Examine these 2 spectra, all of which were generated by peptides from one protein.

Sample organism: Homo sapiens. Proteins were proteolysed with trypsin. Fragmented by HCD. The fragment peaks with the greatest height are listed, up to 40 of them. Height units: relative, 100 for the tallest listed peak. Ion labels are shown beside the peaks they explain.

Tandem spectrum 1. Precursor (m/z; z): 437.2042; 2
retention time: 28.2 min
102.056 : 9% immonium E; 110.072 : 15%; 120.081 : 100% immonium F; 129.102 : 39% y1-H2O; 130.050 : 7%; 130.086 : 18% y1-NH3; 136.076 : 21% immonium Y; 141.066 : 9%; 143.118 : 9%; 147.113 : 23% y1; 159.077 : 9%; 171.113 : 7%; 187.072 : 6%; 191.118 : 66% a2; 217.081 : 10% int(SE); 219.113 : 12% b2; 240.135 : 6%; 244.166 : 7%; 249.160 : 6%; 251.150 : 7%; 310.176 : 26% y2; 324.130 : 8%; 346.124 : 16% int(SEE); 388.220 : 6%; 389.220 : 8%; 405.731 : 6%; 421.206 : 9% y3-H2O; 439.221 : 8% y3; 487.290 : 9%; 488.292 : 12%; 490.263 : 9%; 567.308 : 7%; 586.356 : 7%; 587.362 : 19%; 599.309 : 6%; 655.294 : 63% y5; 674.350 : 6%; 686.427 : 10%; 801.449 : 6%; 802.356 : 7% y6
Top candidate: AFSEEYK
Match probability: 99%
Other contenders: nothing close

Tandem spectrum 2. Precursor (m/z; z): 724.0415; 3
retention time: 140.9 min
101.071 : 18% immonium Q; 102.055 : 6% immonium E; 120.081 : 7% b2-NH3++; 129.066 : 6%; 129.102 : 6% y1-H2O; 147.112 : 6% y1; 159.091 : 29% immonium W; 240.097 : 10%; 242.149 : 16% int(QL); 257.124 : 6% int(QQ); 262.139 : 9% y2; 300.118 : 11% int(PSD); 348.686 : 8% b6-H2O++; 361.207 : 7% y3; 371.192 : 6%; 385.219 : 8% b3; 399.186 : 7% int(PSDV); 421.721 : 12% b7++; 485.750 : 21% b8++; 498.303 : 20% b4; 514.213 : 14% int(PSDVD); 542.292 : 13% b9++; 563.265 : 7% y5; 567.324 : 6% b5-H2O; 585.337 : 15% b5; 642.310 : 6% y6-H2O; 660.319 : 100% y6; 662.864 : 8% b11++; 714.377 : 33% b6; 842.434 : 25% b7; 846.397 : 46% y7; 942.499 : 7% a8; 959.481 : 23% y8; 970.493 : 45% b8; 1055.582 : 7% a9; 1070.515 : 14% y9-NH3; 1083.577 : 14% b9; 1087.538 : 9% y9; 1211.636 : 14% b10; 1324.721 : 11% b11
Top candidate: RVELSEQQLQLWPSDVDK
Match probability: 99%
Other contenders: nothing close

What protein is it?
2',3'-cyclic-nucleotide 3'-phosphodiesterase (CNP, P09543).

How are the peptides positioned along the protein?
AFSEEYK (95-101), RVELSEQQLQLWPSDVDK (299-316).

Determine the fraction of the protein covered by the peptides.
25 of 421 residues, which is 6%.